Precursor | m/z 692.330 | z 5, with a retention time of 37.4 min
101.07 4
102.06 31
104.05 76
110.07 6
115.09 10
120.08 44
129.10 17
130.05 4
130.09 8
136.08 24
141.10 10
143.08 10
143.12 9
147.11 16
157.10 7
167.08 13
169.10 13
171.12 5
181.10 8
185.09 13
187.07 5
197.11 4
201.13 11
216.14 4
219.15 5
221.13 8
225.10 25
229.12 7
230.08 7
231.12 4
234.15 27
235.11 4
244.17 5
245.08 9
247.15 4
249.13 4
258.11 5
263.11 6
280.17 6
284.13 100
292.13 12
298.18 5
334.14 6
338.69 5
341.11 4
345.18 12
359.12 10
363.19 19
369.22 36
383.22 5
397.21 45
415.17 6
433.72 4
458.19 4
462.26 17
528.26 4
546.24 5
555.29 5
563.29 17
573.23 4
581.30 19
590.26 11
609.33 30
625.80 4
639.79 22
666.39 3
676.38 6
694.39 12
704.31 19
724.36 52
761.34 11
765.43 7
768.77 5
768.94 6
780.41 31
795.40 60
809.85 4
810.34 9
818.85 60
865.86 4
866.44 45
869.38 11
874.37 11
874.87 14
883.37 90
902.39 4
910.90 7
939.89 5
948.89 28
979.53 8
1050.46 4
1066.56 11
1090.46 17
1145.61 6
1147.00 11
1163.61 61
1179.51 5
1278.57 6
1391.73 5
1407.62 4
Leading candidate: LLEKSHC[+57.0215]IAEVENDEMPADLPSLAADFVESK (90%)
Elemental formula: C149H237N37O53S2; Monoisotopic mass: 3456.6429 Da; Matched intensity: 55%; Protein match: Albumin (ALB, P02768); Residues: 307-337; Neutral mass: 3456.614 Da; Order not fixed by the main ion series: L1-M16, P17-A18, D19-L20
Matched peaks:
* 147.11 = y1
* 234.15 = y2
* 363.19 = y3
* 462.26 = y4
* 609.33 = y5
* 724.36 = y6
* 795.40 = y7
* 866.44 = y8
* 433.72 = y8++
* 979.53 = y9
* 1066.56 = y10
* 1163.61 = y11
* 1391.73 = y13
* 780.41 = y15++
* 129.10 = y1-H2O
* 130.09 = y1-NH3
* 216.14 = y2-H2O
* 345.18 = y3-H2O
* 1145.61 = y11-H2O
* 258.11 = internal-AAD
* 280.17 = internal-LPS-H2O
* 284.13 = internal-PAD
* 298.18 = internal-LPS
* 334.14 = internal-ADF
* 341.11 = internal-END-H2O
* 359.12 = internal-END
* 369.22 = internal-PSLA
* 397.21 = internal-PADL
* 415.17 = internal-MPAD
* 458.19 = internal-VEND
* 555.29 = internal-PSLAAD
* 581.30 = internal-PADLPS
* 102.06 = imm E
* 104.05 = imm M
* 110.07 = imm H
* 120.08 = imm F

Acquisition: Organism of origin: Homo sapiens. Experimental condition: material: blood plasma; clinical group: obesity; extract: undepleted plasma digest. Tandem mass spectra were obtained by HCD.